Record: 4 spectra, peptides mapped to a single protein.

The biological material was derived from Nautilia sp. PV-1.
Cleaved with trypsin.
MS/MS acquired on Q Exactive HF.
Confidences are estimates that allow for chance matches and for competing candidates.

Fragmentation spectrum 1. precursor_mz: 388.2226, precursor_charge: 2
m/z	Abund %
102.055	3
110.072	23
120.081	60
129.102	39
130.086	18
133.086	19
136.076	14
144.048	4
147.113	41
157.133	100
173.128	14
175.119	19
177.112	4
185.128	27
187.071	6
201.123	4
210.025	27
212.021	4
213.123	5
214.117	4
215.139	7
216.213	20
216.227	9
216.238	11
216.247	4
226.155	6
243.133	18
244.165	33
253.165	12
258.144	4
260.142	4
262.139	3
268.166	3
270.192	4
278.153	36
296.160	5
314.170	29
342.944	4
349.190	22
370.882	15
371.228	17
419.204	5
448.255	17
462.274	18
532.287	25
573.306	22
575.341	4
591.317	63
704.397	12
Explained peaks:
147.113  y1
278.153  y2
349.190  y3
462.274  y4
591.317  y5
296.160  y5(2+)
704.397  y6
185.128  b2
314.170  b3
129.102  y1-18
130.086  y1-17
260.142  y2-18
573.306  y5-18
157.133  a2
215.139  internal LE-28
243.133  internal LE
102.055  imm(E)
Proposed sequence: ALELAMK - very high

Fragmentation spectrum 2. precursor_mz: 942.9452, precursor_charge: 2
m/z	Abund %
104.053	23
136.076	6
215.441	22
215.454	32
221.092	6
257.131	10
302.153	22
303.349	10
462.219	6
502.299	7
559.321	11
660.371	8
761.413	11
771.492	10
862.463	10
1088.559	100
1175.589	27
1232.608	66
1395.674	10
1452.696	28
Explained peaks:
502.299  y5
559.321  y6
660.371  y7
761.413  y8
862.463  y9
1088.559  y11
1175.589  y12
1232.608  y13
1395.674  y14
1452.696  y15
302.153  b3
221.092  internal GY
104.053  imm(M)
136.076  imm(Y)
Proposed sequence: IGMMGYGSPETTTGGNALK - very high

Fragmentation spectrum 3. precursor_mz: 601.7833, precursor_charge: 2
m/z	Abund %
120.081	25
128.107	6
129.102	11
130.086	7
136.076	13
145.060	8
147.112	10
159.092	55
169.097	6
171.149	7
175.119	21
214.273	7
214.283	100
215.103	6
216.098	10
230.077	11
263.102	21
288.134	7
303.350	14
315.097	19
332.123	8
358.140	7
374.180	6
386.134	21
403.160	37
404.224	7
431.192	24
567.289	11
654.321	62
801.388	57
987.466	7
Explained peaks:
175.119  y1
404.224  y4
567.289  y5
654.321  y6
801.388  y7
987.466  y8
145.060  b2
216.098  b3
120.081  imm(F)
136.076  imm(Y)
159.092  imm(W)
Proposed sequence: SGAWFSYGATR - very high

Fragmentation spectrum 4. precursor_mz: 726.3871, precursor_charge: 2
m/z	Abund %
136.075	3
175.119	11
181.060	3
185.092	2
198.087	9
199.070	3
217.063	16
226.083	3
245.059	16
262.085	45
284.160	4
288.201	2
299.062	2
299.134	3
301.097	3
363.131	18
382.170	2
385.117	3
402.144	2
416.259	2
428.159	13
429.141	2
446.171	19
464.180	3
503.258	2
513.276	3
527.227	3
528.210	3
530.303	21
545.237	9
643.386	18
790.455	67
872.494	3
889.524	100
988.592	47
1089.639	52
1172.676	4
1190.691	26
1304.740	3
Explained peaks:
175.119  y1
288.201  y2
416.259  y3
530.303  y4
643.386  y5
790.455  y6
889.524  y7
988.592  y8
1089.639  y9
1190.691  y10
1304.740  y11
262.085  b2
363.131  b3
464.180  b4
513.276  y4-17
872.494  y7-17
1172.676  y10-18
198.087  b2-64
245.059  b2-17
299.134  b3-64
446.171  b4-18
545.237  b5-18
503.258  internal FINQ
Proposed sequence: M(ox)NTTVVFINQIR - very high

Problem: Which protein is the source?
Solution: Protein RecA (recA, B9L7U2, Nautilia profundicola).

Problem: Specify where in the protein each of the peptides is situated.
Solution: ALELAMK (8-14), MNTTVVFINQIR (184-195), IGMMGYGSPETTTGGNALK (198-216), SGAWFSYGATR (287-297).

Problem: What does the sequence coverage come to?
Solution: Covered: 49 of 350 residues = 14%.